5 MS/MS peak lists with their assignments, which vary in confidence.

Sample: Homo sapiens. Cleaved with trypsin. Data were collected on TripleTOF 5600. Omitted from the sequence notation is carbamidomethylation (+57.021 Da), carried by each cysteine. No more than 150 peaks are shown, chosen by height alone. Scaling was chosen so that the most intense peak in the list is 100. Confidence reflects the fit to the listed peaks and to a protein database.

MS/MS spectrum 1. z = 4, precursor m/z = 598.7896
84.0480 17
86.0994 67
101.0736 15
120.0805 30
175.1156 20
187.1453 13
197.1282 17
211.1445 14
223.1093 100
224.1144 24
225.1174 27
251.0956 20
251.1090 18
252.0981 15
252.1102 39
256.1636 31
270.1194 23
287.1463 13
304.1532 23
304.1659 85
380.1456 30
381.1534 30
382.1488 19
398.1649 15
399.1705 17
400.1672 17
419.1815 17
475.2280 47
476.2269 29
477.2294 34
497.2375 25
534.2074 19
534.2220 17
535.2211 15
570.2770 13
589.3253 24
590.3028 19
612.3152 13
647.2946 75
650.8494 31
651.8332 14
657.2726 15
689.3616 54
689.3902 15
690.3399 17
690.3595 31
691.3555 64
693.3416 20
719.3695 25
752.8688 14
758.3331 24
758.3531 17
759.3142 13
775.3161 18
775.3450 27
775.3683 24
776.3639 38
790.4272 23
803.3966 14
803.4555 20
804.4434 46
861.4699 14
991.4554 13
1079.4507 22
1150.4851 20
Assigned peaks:
ion	m/z
y1	175.12
y2	304.17
y3	419.18
y4	534.22
y5	647.29
y6	775.37
b3	256.16
b14++	752.87
y6-NH3	758.33
b11-H2O++	570.28
Imm-L/I	86.10
Imm-F	120.08
Top candidate: VGVVQYSHEGTFEAIQLDDER
Estimated probability: 90%
Alternative assignments: -
Formula: C104H158N28O37; Monoisotopic mass: 2391.1343 Da; Matched intensity: 24%; Measured neutral mass: 2391.129 Da

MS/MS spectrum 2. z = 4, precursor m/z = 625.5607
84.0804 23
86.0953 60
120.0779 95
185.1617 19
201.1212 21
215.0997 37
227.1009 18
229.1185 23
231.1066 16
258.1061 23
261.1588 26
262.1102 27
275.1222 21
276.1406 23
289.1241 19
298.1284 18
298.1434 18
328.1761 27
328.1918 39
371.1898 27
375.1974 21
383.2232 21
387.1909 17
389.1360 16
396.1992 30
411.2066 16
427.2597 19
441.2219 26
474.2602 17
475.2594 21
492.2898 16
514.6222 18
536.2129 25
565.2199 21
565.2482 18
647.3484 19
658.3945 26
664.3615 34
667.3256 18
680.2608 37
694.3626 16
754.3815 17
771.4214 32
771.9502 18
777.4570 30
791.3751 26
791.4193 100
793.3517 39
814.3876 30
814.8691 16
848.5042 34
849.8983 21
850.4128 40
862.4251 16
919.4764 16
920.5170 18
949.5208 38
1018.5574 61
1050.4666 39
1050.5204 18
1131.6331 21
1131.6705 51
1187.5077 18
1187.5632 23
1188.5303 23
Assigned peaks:
ion	m/z
y4	565.22
y5	680.26
y6	793.35
y9	1050.47
y10	1187.56
y14++	814.39
y15++	849.90
b2	229.12
b3	328.19
y3-H2O	387.19
a2	201.12
DVLF internal	475.26
Imm-K-NH3	84.08
Imm-L/I	86.10
Imm-F	120.08
Top candidate: LDVLFNVAGFVHHGTVLDCEEK
Estimated probability: 90%
Alternative assignments: -
Formula: C112H171N29O34S; Monoisotopic mass: 2498.2264 Da; Matched intensity: 29%; Measured neutral mass: 2498.214 Da

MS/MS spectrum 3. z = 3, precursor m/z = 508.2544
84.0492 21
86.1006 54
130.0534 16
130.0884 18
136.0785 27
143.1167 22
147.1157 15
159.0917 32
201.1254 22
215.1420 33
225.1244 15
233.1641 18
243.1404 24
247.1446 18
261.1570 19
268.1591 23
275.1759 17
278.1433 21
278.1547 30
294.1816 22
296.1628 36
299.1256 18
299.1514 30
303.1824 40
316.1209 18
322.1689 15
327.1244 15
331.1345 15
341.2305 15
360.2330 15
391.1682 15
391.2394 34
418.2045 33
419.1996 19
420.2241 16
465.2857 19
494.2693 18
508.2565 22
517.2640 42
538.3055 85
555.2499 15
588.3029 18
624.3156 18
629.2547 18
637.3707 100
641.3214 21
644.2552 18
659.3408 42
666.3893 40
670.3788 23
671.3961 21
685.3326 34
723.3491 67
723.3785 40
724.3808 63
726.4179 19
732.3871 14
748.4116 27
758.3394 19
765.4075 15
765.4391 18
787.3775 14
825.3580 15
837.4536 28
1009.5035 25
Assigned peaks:
ion	m/z
y1	147.12
y2	278.15
y3	391.24
y4	538.31
y5	637.37
y6	765.44
y8	1009.50
y1-NH3	130.09
y6-NH3	748.41
b2-H2O	225.12
b3-H2O	296.16
a2	215.14
precursor+++	508.26
VFL internal	360.23
Top candidate: ELAAEDEQVFLMK
Estimated probability: 90%
Alternative assignments: -
Formula: C67H107N15O23S; Monoisotopic mass: 1521.7385 Da; Matched intensity: 28%; Measured neutral mass: 1521.741 Da

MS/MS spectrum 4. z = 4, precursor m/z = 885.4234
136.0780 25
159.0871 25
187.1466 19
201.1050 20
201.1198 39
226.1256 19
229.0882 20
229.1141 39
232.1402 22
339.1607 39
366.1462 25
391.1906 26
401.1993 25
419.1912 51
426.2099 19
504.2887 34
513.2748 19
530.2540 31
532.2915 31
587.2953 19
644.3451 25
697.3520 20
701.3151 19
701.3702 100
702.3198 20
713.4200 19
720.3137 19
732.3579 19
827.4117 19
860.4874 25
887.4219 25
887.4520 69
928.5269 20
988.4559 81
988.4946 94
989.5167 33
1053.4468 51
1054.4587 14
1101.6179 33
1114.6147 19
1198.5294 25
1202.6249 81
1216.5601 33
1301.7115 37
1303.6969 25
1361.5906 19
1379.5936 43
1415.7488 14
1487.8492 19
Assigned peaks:
ion	m/z
y2	232.14
y6	644.35
y7	701.37
y8	887.45
y9	988.49
y11	1202.62
y12	1301.71
b2	229.11
b7	720.31
b10	1053.45
b12	1379.59
b7-H2O	702.32
b12-H2O	1361.59
a2	201.12
PGTY internal	419.19
Imm-Y	136.08
b10 isotope	1054.46
Top candidate: DLGDGVYGFEYYPMVPGTYIVTITWGGQNIGR
Estimated probability: 90%
Alternative assignments: -
Formula: C164H236N38O48S; Monoisotopic mass: 3537.6915 Da; Matched intensity: 48%; Measured neutral mass: 3537.664 Da

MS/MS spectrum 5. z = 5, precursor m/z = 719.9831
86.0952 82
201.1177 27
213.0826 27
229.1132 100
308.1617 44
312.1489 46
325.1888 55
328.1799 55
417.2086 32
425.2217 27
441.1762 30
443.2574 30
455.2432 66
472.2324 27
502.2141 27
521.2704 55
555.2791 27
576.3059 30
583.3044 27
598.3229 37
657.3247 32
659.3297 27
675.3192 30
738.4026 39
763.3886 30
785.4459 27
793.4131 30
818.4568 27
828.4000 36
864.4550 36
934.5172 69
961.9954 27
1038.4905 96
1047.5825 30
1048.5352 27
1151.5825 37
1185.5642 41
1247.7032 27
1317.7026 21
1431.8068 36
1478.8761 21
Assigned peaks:
ion	m/z
y8	934.52
y9	1047.58
y11	1247.70
y13	1431.81
b3	325.19
b6	738.40
b3-NH3	308.16
b12-NH3	1317.70
Imm-L/I	86.10
Top candidate: NPILWNVADVVIKFPEEEAPSTVLSQNLFTPK
Estimated probability: 60%
Alternative assignments: -
Measured neutral mass: 3594.879 Da